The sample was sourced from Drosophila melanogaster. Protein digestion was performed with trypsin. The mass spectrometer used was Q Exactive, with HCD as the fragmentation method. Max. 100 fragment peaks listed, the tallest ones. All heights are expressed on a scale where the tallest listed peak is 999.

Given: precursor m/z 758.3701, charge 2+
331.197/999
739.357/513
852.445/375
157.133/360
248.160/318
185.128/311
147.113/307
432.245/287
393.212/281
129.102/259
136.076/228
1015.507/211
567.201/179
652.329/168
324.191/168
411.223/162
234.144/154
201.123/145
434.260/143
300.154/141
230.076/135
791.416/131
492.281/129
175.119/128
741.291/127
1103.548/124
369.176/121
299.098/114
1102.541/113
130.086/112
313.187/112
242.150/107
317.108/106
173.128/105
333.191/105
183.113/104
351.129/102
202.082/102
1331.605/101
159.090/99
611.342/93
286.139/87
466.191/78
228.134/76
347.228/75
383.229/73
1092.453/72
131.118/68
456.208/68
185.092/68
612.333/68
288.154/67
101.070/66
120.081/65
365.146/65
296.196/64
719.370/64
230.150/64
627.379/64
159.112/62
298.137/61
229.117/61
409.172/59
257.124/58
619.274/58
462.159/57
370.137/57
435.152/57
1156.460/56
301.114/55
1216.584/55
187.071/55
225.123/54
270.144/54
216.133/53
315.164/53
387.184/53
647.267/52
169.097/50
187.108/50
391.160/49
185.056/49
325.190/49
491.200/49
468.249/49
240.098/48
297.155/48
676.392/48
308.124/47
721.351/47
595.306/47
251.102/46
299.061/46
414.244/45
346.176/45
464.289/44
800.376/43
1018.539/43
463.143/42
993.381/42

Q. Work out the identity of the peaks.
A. 331.197 = y3; 739.357 = y7; 852.445 = y8; 157.133 = a2; 185.128 = b2; 147.113 = y1; 432.245 = y4; 129.102 = y1-18; 136.076 = imm(Y); 1015.507 = y9; 652.329 = y6; 234.144 = y2; 201.123 = internal IS; 300.154 = b3; 230.076 = internal DN; 1103.548 = y10 M+1; 299.098 = internal DNS-18; 1102.541 = y10; 130.086 = y1-17; 313.187 = y3-18; 317.108 = internal DNS; 173.128 = internal IS-28; 183.113 = internal IS-18; 202.082 = internal NS; 1331.605 = y12; 286.139 = internal TPS; 185.092 = internal PS; 365.146 = internal NSY; 409.172 = internal SGYT; 301.114 = internal ADN; 1216.584 = y11; 187.071 = internal AD; 216.133 = y2-18; 647.267 = b6-17; 308.124 = internal SGY; 721.351 = y7-18; 595.306 = y5; 251.102 = internal SY

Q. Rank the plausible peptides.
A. {"LADNSYISGYTPSK": "high"}

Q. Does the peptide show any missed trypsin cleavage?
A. No site was missed.

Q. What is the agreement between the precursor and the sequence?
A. Theoretical m/z 758.3699; mass error +0.2 ppm.

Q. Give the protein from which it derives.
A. Probable elongation factor 1-beta (eEF1beta, O96827), residues 19 to 32.